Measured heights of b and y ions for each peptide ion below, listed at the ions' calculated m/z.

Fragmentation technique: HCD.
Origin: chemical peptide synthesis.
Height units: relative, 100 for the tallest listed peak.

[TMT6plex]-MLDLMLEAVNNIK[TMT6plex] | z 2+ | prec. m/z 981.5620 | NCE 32
361.211, 34.01 <b1>
376.276, 56.98 <y1>
474.295, 20.00 <b2>
489.360, 17.00 <y2>
589.322, 100.00 <b3>
603.403, 18.01 <y3>
702.406, 37.99 <b4>
717.446, 38.99 <y4>
816.514, 22.00 <y5>
833.446, 50.00 <b5>
887.551, 37.99 <y6>
946.530, 33.01 <b6>
1016.594, 32.01 <y7>
1075.573, 43.99 <b7>
1129.678, 32.01 <y8>
1146.610, 31.01 <b8>
1245.678, 26.00 <b9>
1260.718, 25.00 <y9>
1359.721, 9.00 <b10>
1373.802, 39.99 <y10>
1473.764, 11.00 <b11>
1488.829, 17.00 <y11>
1586.848, 12.00 <b12>
1601.913, 13.00 <y12>

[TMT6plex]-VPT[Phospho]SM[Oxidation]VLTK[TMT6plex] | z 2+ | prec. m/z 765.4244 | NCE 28
329.239, 100.00 <b1>
376.276, 12.00 <y1>
426.291, 2.00 <b2>
477.323, 13.00 <y2>
590.407, 11.00 <y3>
601.309, 10.00 <y8^2>
607.305, 4.00 <b3>
689.476, 8.00 <y4>
836.511, 3.00 <y5>
923.543, 16.00 <y6>
940.441, 1.00 <b6>
1201.610, 13.00 <y8>

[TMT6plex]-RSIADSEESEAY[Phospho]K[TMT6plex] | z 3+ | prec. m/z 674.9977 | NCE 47
193.639, 6.00 <b1^2>
237.155, 10.00 <b2^2>
293.697, 3.00 <b3^2>
310.156, 1.00 <y2^2>
329.216, 7.00 <b4^2>
345.675, 7.00 <y3^2>
376.276, 52.00 <y1>
386.271, 10.00 <b1>
386.729, 100.00 <b5^2>
430.245, 10.00 <b6^2>
473.303, 5.00 <b2>
494.767, 22.00 <b7^2>
559.288, 14.00 <b8^2>
586.387, 5.00 <b3>
602.804, 6.00 <b9^2>
619.305, 31.01 <y2>
657.424, 6.00 <b4>
667.325, 3.00 <b10^2>
690.343, 22.00 <y3>
772.451, 26.00 <b5>
859.484, 5.00 <b6>
906.417, 6.00 <y5>
988.526, 7.00 <b7>
1117.569, 2.00 <b8>

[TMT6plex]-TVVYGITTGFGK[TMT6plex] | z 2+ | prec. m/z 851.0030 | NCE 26
331.218, 32.01 <b1>
376.276, 20.00 <y1>
430.286, 64.99 <b2>
433.297, 32.01 <y2>
529.355, 100.00 <b3>
580.366, 12.00 <y3>
636.363, 3.00 <y10^2>
637.387, 38.99 <y4>
692.418, 64.01 <b4>
738.435, 29.00 <y5>
749.440, 32.01 <b5>
839.482, 68.02 <y6>
862.524, 50.98 <b6>
952.567, 13.00 <y7>
963.571, 21.00 <b7>
1009.588, 75.98 <y8>
1064.619, 14.00 <b8>
1121.640, 9.00 <b9>
1172.651, 83.01 <y9>
1268.709, 16.00 <b10>
1271.720, 50.98 <y10>
1325.730, 9.00 <b11>
1370.788, 21.00 <y11>